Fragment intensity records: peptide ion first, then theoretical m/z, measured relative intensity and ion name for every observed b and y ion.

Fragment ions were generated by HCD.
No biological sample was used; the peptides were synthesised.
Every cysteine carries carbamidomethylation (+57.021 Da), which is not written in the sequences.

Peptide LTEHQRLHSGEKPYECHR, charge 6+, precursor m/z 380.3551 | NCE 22
| 156.593 | 3.27 | y2²⁺,
| 175.119 | 16.27 | y1,
| 215.139 | 9.33 | b2,
| 236.608 | 28.10 | y3²⁺,
| 287.794 | 37.01 | y6³⁺,
| 301.129 | 2.18 | y4²⁺,
| 312.178 | 12.85 | y2,
| 330.492 | 2.93 | y7³⁺,
| 339.186 | 3.37 | b8³⁺,
| 373.506 | 2.49 | y8³⁺,
| 382.661 | 13.93 | y5²⁺,
| 383.204 | 2.37 | b6²⁺,
| 392.514 | 8.09 | y9³⁺,
| 421.524 | 38.79 | y10³⁺,
| 431.187 | 100.00 | y6²⁺,
| 467.211 | 3.64 | y11³⁺,
| 472.209 | 22.95 | y3,
| 472.916 | 5.05 | b12³⁺,
| 495.235 | 6.78 | y7²⁺,
| 599.625 | 4.97 | y14³⁺,
| 601.251 | 10.68 | y4,
| 631.783 | 5.82 | y10²⁺,
| 644.823 | 3.50 | b11²⁺,
| 764.314 | 4.85 | y5,
| 861.367 | 3.19 | y6

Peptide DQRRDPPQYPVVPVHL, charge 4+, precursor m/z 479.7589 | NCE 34
| 132.102 | 42.92 | y1,
| 233.145 | 6.04 | y4²⁺,
| 256.796 | 1.39 | b6³⁺,
| 269.161 | 73.34 | y2,
| 278.651 | 3.31 | b4²⁺,
| 282.679 | 1.55 | y5²⁺,
| 331.834 | 3.29 | b8³⁺,
| 336.165 | 16.88 | b5²⁺,
| 368.229 | 6.23 | y3,
| 380.739 | 10.36 | y7²⁺,
| 384.691 | 17.05 | b6²⁺,
| 433.217 | 5.44 | b7²⁺,
| 462.271 | 3.85 | y8²⁺,
| 465.282 | 61.28 | y4,
| 497.247 | 100.00 | b8²⁺,
| 556.295 | 6.32 | b4,
| 558.314 | 1.61 | y14³⁺,
| 564.350 | 28.15 | y5,
| 578.778 | 83.98 | b9²⁺,
| 627.305 | 7.28 | b10²⁺,
| 671.322 | 27.20 | b5,
| 676.839 | 25.61 | b11²⁺,
| 760.472 | 9.64 | y7

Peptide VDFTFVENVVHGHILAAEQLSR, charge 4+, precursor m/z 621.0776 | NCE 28
| 175.119 | 11.29 | y1,
| 215.103 | 64.40 | b2,
| 362.171 | 13.33 | b3,
| 375.235 | 12.52 | y3,
| 503.294 | 19.53 | y4,
| 597.833 | 11.46 | y11²⁺,
| 610.287 | 11.97 | b5,
| 624.674 | 29.91 | y17³⁺,
| 632.336 | 14.73 | y5,
| 666.363 | 17.49 | y12²⁺,
| 673.697 | 71.68 | y18³⁺,
| 703.373 | 30.22 | y6,
| 707.380 | 72.75 | y19³⁺,
| 709.356 | 11.59 | b6,
| 715.897 | 39.26 | y13²⁺,
| 756.403 | 100.00 | y20³⁺,
| 774.410 | 68.07 | y7,
| 794.745 | 45.09 | y21³⁺,
| 822.452 | 27.29 | y15²⁺,
| 886.974 | 58.45 | y16²⁺,
| 887.495 | 84.72 | y8,
| 936.508 | 52.00 | y17²⁺,
| 1010.042 | 34.23 | y18²⁺

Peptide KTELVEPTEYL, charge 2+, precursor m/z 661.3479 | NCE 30
| 132.102 | 31.18 | y1,
| 230.150 | 2.73 | b2,
| 295.165 | 87.70 | y2,
| 350.697 | 0.91 | b6²⁺,
| 359.193 | 4.79 | b3,
| 399.224 | 1.40 | b7²⁺,
| 424.208 | 3.05 | y3,
| 449.748 | 2.12 | b8²⁺,
| 472.277 | 8.50 | b4,
| 514.269 | 2.33 | b9²⁺,
| 525.255 | 1.70 | y4,
| 571.345 | 48.02 | b5,
| 595.801 | 1.00 | b10²⁺,
| 622.308 | 27.66 | y5,
| 700.388 | 62.26 | b6,
| 751.351 | 5.62 | y6,
| 797.440 | 1.79 | b7,
| 898.488 | 16.81 | b8,
| 963.503 | 0.61 | y8,
| 1027.531 | 100.00 | b9,
| 1092.546 | 0.98 | y9,
| 1190.594 | 16.94 | b10

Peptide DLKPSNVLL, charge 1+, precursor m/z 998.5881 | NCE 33
| 132.102 | 3.88 | y1,
| 229.118 | 15.50 | b2,
| 245.186 | 8.54 | y2,
| 357.213 | 100.00 | b3,
| 754.409 | 56.45 | b7,
| 867.493 | 46.41 | b8,
| 883.561 | 5.31 | y8